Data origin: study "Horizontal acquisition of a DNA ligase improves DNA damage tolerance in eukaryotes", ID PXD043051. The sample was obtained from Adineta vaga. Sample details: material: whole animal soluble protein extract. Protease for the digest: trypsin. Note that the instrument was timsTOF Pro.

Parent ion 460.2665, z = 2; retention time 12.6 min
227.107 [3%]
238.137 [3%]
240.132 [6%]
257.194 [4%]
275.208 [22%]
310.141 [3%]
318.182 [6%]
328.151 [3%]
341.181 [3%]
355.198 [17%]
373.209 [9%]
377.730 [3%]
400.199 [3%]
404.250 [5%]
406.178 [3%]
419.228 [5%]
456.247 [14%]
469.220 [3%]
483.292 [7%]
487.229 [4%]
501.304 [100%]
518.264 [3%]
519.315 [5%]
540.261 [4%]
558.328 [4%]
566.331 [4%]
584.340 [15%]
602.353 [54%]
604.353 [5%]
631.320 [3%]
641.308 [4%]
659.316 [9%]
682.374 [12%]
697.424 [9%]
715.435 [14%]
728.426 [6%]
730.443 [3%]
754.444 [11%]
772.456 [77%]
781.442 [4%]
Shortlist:
1. FGLTPEKK, 99%
PTMs: none | Chemical formula: C43H70N10O12 | Theoretical neutral mass: 918.5175 Da | Share of listed intensity explained: 78% | Bonds covered: 6 of 7 | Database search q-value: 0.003 | Precursor neutral mass: 918.518 Da | Order taken from the database: none
Peak labels: 275.208 is y2, 310.141 is internal TPE-H2O, 318.182 is b3, 328.151 is internal TPE, 355.198 is internal PEK, 377.730 is y7-H2O++, 404.250 is y3, 419.228 is b4, 456.247 is internal TPEK, 483.292 is y4-H2O, 501.304 is y4, 584.340 is y5-H2O, 602.353 is y5, 697.424 is y6-H2O, 715.435 is y6, 754.444 is y7-H2O, 772.456 is y7